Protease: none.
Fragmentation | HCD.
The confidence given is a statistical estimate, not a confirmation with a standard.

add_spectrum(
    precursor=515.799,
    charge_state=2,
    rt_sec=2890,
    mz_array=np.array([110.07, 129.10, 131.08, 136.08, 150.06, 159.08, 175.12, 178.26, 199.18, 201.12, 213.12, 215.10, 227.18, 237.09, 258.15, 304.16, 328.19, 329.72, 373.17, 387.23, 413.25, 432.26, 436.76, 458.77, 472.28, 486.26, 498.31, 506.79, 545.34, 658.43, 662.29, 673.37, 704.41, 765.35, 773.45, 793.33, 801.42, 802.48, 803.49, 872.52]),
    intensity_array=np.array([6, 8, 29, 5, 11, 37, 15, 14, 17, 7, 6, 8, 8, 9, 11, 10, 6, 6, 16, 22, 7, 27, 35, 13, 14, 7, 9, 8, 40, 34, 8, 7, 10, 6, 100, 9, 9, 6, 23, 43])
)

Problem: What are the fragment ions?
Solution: 175.12 y1; 304.16 y2; 432.26 y3; 545.34 y4; 658.43 y5; 329.72 y5^2; 773.45 y6; 387.23 y6^2; 872.52 y7; 436.76 y7^2; 472.28 y8^2; 159.08 b2; 258.15 b3; 373.17 b4; 486.26 b5; 131.08 a2; 506.79 precursor-H2O^2; 199.18 int(LI-CO); 215.10 int(VD); 227.18 int(LI)

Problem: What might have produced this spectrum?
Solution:
- SAVDLIKER [firm]